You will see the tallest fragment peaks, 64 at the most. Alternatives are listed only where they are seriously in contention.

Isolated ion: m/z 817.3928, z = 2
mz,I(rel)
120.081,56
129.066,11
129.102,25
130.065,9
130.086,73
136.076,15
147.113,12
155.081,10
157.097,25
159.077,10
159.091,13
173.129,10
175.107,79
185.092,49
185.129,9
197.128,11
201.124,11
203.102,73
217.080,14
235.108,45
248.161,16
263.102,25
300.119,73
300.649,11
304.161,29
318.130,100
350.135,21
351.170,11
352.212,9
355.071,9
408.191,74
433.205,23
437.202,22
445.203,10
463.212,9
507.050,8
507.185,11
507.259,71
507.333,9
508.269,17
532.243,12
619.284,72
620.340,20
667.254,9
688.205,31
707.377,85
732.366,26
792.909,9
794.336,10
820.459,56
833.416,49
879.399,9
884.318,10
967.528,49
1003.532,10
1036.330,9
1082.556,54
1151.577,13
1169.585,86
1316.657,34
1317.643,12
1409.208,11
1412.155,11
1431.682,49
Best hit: TTDFSDFLSIVGCTK
Probability correct: 99%
Modified residues: none
Molecular formula: C72H112N16O25S
Error: +0.3 ppm
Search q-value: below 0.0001
Protein: Cysteine and histidine-rich domain-containing protein 1 (CHORDC1, Q9UHD1)
Position in protein: 47-61
Organism: Homo sapiens
Order not shown by the fragments: none
What each peak is: 120.081 imm. F, 129.102 y1-H2O+, 130.086 y1-NH3+, 147.113 y1+, 157.097 int. VG, 173.129 int. LS-CO, 175.107 a2+, 185.092 b2-H2O+, 201.124 int. LS, 203.102 b2+, 217.080 int. TD, 235.108 int. FS, 248.161 y2+, 263.102 int. DF, 300.119 b3-H2O+, 318.130 b3+, 350.135 int. DFS, 351.170 y3+, 408.191 y4+, 507.259 y5+, 620.340 y6+, 667.254 b6+, 707.377 y7+, 820.459 y8+, 967.528 y9+, 1082.556 y10+, 1151.577 y11-H2O+, 1169.585 y11+, 1316.657 y12+, 1431.682 y13+

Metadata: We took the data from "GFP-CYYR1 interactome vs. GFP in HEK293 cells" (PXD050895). Sample: Homo sapiens. The protease here was trypsin. Which instrument and fragmentation? Q Exactive HF-X and HCD.